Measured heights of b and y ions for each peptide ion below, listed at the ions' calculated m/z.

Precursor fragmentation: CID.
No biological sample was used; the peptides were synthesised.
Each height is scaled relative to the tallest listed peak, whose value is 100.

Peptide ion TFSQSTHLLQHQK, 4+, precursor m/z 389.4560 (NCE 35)
```text
138.082 1 = y3+++
138.089 1 = y2++
147.113 1 = y1
180.768 1 = y4+++
206.619 1 = y3++
218.462 1 = y5+++
249.123 10 = b2
256.157 1 = y6+++
270.648 1 = y4++
275.171 1 = y2
301.843 1 = y7+++
327.190 1 = y5++
335.526 1 = y8+++
336.155 1 = b3
364.537 2 = y9+++
383.732 1 = y6++
395.180 1 = b7++
407.223 1 = y10+++
412.230 1 = y3
427.551 3 = b11+++
436.234 100 = y11+++
451.722 1 = b8++
452.262 2 = y7++
464.214 1 = b4
470.237 2 = b12+++
485.256 13 = y12+++
502.785 2 = y8++
508.264 1 = b9++
540.289 1 = y4
546.301 14 = y9++
551.246 1 = b5
610.331 2 = y10++
640.823 1 = b11++
652.294 1 = b6
653.373 1 = y5
653.847 1 = y11++
727.381 1 = y12++
766.457 1 = y6
789.353 1 = b7
903.516 1 = y7
```

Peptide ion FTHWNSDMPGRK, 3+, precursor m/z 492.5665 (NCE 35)
```text
147.113 1 = y1
152.111 1 = y2++
229.148 25 = y4++
249.123 6 = b2
286.634 1 = b4++
294.668 67 = y5++
303.214 1 = y2
343.656 4 = b5++
352.181 1 = y6++
360.235 10 = y3
386.182 9 = b3
387.172 7 = b6++
395.697 4 = y7++
444.685 19 = b7++
452.719 7 = y8++
457.288 100 = y4
510.206 3 = b8++
545.759 45 = y9++
558.732 2 = b9++
572.262 3 = b4
587.243 2 = b10++
588.329 14 = y5
614.288 78 = y10++
664.812 7 = y11++
665.293 12 = b11++
686.305 5 = b5
703.356 4 = y6
773.337 3 = b6
790.388 2 = y7
888.363 40 = b7
904.431 1 = y8
1019.404 6 = b8
1090.510 1 = y9
1173.478 1 = b10
```

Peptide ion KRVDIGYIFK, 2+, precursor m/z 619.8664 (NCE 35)
```text
285.203 5 = b2
294.181 54 = y2
306.695 2 = b5++
314.179 1 = y5++
335.206 2 = b6++
384.272 2 = b3
407.265 17 = y3
416.737 12 = b7++
428.234 3 = y7++
473.279 22 = b8++
499.299 78 = b4
546.814 22 = b9++
555.819 30 = y9++
570.329 10 = y4
612.383 11 = b5
627.350 6 = y5
669.404 7 = b6
740.434 67 = y6
832.468 39 = b7
855.461 4 = y7
945.552 100 = b8
954.529 11 = y8
1092.620 54 = b9
1110.631 11 = y9
```

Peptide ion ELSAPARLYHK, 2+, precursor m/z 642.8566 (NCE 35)
```text
243.134 5 = b2
284.172 9 = y2
330.166 2 = b3
358.714 1 = y5++
363.201 3 = b7++
401.203 3 = b4
442.759 7 = y7++
447.235 5 = y3
478.277 16 = y8++
498.256 1 = b5
501.274 3 = b9++
521.793 33 = y9++
569.804 100 = b10++
578.335 78 = y10++
716.420 2 = y5
725.394 6 = b7
787.457 3 = y6
838.478 10 = b8
884.510 63 = y7
955.547 8 = y8
1001.541 53 = b9
1042.579 20 = y9
1138.600 43 = b10
1155.663 4 = y10
```

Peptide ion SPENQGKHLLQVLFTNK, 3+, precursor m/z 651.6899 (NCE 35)
```text
185.092 2 = b2
255.140 1 = y4++
261.156 5 = y2
311.682 2 = y5++
314.135 8 = b3
361.216 1 = y6++
362.203 10 = y3
371.180 1 = b7++
425.245 5 = y7++
428.178 6 = b4
439.709 13 = b8++
496.251 35 = b9++
509.272 42 = y4
538.329 19 = y9++
552.793 53 = b10++
556.236 12 = b5
606.859 21 = y10++
613.258 5 = b6
616.823 62 = b11++
622.356 100 = y5
666.357 39 = b12++
699.417 24 = y12++
721.424 49 = y6
722.899 53 = b13++
741.353 15 = b7
763.446 10 = y13++
796.433 28 = b14++
820.468 70 = y14++
846.957 12 = b15++
849.483 61 = y7
878.411 8 = b8
884.989 42 = y15++
903.979 9 = b16++
933.515 4 = y16++
962.567 45 = y8
991.496 7 = b9
1075.651 9 = y9
1104.580 4 = b10
1212.710 3 = y10
1232.638 2 = b11
1331.707 2 = b12
1444.791 1 = b13
```

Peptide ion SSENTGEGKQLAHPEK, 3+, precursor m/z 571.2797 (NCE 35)
```text
175.071 4 = b2
187.108 1 = y3++
255.637 1 = y4++
276.155 1 = y2
291.156 1 = y5++
304.114 1 = b3
347.698 1 = y6++
373.208 9 = y3
411.727 1 = y7++
418.157 1 = b4
445.696 1 = b9++
475.775 1 = y8++
504.285 10 = y9++
509.725 2 = b10++
510.267 5 = y4
519.205 3 = b5
566.267 2 = b11++
581.304 7 = y5
597.317 24 = y11++
601.786 2 = b12++
647.841 16 = y12++
670.315 9 = b13++
694.388 4 = y6
704.863 51 = y13++
705.269 51 = b7
718.842 1 = b14++
762.290 2 = b8
769.384 100 = y14++
783.363 9 = b15++
812.900 16 = y15++
822.447 3 = y7
890.385 2 = b9
1007.563 1 = y9
1018.444 1 = b10
1131.528 1 = b11
1193.627 1 = y11
1202.565 1 = b12
1339.624 1 = b13
```

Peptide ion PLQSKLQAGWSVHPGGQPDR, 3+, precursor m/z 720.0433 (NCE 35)
```text
211.144 3 = b2
258.132 1 = y4++
290.146 1 = y2
315.154 1 = y6++
334.211 1 = b6++
339.203 18 = b3
363.680 10 = y7++
387.199 10 = y3
398.240 6 = b7++
426.235 12 = b4
432.210 21 = y8++
462.269 1 = b9++
481.744 5 = y9++
515.257 3 = y4
525.260 13 = y10++
554.330 26 = b5
555.309 13 = b10++
572.279 7 = y5
598.825 3 = b11++
618.299 8 = y11++
629.300 22 = y6
646.810 28 = y12++
648.359 10 = b12++
667.414 15 = b6
682.329 25 = y13++
726.353 100 = y7
746.358 11 = y14++
765.415 2 = b14++
793.926 9 = b15++
795.472 10 = b7
802.900 87 = y15++
822.436 4 = b16++
863.412 33 = y8
866.509 21 = b8
866.948 21 = y16++
886.466 13 = b17++
910.464 61 = y17++
923.531 6 = b9
962.480 8 = y9
974.493 29 = y18++
992.505 46 = b19++
1031.035 6 = y19++
1049.512 17 = y10
1109.610 8 = b10
1196.642 3 = b11
1235.592 1 = y11
1292.613 4 = y12
1295.711 19 = b12
1363.650 1 = y13
1432.770 3 = b13
1604.793 1 = y15
```

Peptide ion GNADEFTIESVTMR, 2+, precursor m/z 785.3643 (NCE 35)
```text
243.109 1 = b3
306.159 7 = y2
358.136 4 = b4
407.207 50 = y3
418.221 1 = y7++
487.178 10 = b5
506.276 19 = y4
593.308 55 = y5
634.247 20 = b6
699.832 10 = y12++
722.350 100 = y6
735.294 14 = b7
835.434 46 = y7
848.378 27 = b8
936.482 64 = y8
977.421 18 = b9
1064.453 9 = b10
1083.550 63 = y9
1163.521 19 = b11
1212.593 14 = y10
1264.569 6 = b12
1327.620 12 = y11
1395.610 5 = b13
1398.657 2 = y12
```

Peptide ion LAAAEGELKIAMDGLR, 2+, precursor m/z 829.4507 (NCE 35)
```text
256.166 4 = b3
288.203 8 = y2
327.203 5 = b4
345.224 73 = y3
442.248 4 = b9++
452.258 2 = y8++
456.245 5 = b5
460.251 13 = y4
508.800 7 = y9++
513.267 5 = b6
534.308 1 = b11++
573.321 6 = y10++
591.292 27 = y5
601.832 20 = y11++
642.309 20 = b7
657.342 11 = b13++
662.329 94 = y6
666.353 20 = y12++
701.872 39 = y13++
737.390 81 = y14++
742.395 8 = b15++
755.393 34 = b8
772.909 40 = y15++
775.413 100 = y7
883.488 18 = b9
903.508 72 = y8
996.572 55 = b10
1016.592 63 = y9
1067.609 16 = b11
1145.635 16 = y10
1198.650 11 = b12
1202.656 90 = y11
1313.677 91 = b13
1331.699 26 = y12
1370.698 2 = b14
1402.736 5 = y13
1473.773 4 = y14
1483.782 9 = b15
1544.810 1 = y15
```

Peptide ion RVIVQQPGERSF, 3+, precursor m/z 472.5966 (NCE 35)
```text
166.086 5 = y1
185.134 1 = b3++
205.113 1 = y3++
234.668 4 = b4++
253.118 1 = y2
256.177 1 = b2
269.635 1 = y4++
298.698 57 = b5++
346.672 94 = y6++
362.727 60 = b6++
369.261 20 = b3
409.219 3 = y3
410.701 7 = y7++
411.253 9 = b7++
468.329 8 = b4
504.285 2 = b9++
524.265 2 = y9++
538.262 3 = y4
580.807 1 = y10++
582.336 2 = b10++
595.283 8 = y5
596.388 21 = b5
625.852 9 = b11++
630.341 1 = y11++
692.336 100 = y6
724.446 33 = b6
820.395 4 = y7
821.499 2 = b7
948.453 1 = y8
```

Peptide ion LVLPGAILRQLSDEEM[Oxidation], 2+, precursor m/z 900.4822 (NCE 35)
```text
295.096 2 = y2
326.244 1 = b3
423.297 1 = b4
424.138 2 = y3
467.316 1 = b9++
480.318 1 = b5
512.224 1 = y8++
531.345 1 = b10++
539.165 4 = y4
551.355 3 = b6
587.887 1 = b11++
625.308 1 = y10++
626.197 15 = y5
631.403 1 = b12++
664.439 4 = b7
688.917 1 = b13++
689.338 1 = y12++
737.864 100 = y13++
739.281 7 = y6
753.438 4 = b14++
777.523 4 = b8
794.406 40 = y14++
817.959 16 = b15++
867.340 5 = y7
933.624 8 = b9
1023.441 8 = y8
1061.683 6 = b10
1136.525 8 = y9
1174.767 32 = b11
1249.609 3 = y10
1261.799 12 = b12
1320.646 1 = y11
1376.826 9 = b13
1377.668 8 = y12
1474.721 10 = y13
1505.869 8 = b14
1587.805 1 = y14
1634.911 4 = b15
1686.873 1 = y15
```

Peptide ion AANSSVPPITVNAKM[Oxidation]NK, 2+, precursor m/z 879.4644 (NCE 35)
```text
257.124 1 = b3
261.156 1 = y2
344.156 1 = b4
408.191 2 = y3
431.188 1 = b5
530.257 4 = b6
536.286 1 = y4
566.313 1 = y10++
607.323 1 = y5
614.840 13 = y11++
627.310 1 = b7
664.374 2 = y12++
675.872 1 = b14++
707.890 1 = y13++
721.366 4 = y6
724.362 1 = b8
749.390 1 = b15++
751.406 1 = y14++
806.412 1 = b16++
808.427 3 = y15++
820.435 2 = y7
837.446 2 = b9
921.482 6 = y8
938.494 1 = b10
1034.566 1 = y9
1037.563 1 = b11
1131.619 6 = y10
1151.605 1 = b12
1222.643 1 = b13
1228.672 100 = y11
1327.740 3 = y12
1350.738 1 = b14
1414.772 1 = y13
1497.773 1 = b15
1501.804 1 = y14
1611.816 1 = b16
1615.847 1 = y15
```